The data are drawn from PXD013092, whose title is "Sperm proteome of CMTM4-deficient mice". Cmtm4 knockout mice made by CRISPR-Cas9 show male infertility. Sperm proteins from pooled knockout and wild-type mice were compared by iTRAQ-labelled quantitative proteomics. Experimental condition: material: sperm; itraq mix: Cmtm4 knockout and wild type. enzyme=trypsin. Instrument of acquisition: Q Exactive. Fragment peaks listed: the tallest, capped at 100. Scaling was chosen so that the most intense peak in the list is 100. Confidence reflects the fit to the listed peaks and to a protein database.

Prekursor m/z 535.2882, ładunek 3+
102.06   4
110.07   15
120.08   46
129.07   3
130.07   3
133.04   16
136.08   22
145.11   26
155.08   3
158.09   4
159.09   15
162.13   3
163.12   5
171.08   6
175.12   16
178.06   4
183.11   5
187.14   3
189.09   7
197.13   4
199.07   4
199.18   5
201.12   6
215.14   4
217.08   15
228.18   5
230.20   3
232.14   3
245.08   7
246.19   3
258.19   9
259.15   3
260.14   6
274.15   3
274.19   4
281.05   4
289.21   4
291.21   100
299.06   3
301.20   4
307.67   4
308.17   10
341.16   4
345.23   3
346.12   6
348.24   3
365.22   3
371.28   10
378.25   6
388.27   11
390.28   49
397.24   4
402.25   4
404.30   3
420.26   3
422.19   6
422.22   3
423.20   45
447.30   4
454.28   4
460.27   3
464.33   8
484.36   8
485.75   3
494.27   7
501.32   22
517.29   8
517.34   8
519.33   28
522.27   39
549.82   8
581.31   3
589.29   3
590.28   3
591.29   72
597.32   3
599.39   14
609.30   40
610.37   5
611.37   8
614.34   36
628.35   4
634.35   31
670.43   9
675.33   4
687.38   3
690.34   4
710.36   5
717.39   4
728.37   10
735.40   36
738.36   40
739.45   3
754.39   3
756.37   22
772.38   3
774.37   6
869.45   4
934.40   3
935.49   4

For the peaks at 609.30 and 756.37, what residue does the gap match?
The match is phenylalanine (F): gap 147.07, residue mass 147.07.

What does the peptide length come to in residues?
Its length is 11 residues.

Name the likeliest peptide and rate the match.
[iTRAQ4plex]-YDVSFITDEVK[iTRAQ4plex] (99%)

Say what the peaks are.
291.21,y_1
591.29,b_4-H2O
390.28,y_2
120.08,immonium F
423.20,b_2
609.30,b_4
738.36,b_5-H2O
522.27,b_3
735.40,y_5
634.35,y_4
519.33,y_3
145.11,tag ion
501.32,y_3-H2O
136.08,immonium Y
756.37,b_5
217.08,TD internal
728.37,a_5
308.17,b_1
189.09,TD-CO internal
245.08,DE internal
494.27,a_3
346.12,TDE internal
869.45,b_6
215.14,IT internal
274.19,y_1-NH3
199.07,TD-H2O internal
102.06,immonium E
197.13,IT-H2O internal
717.39,y_5-H2O
581.31,a_4
187.14,IT-CO internal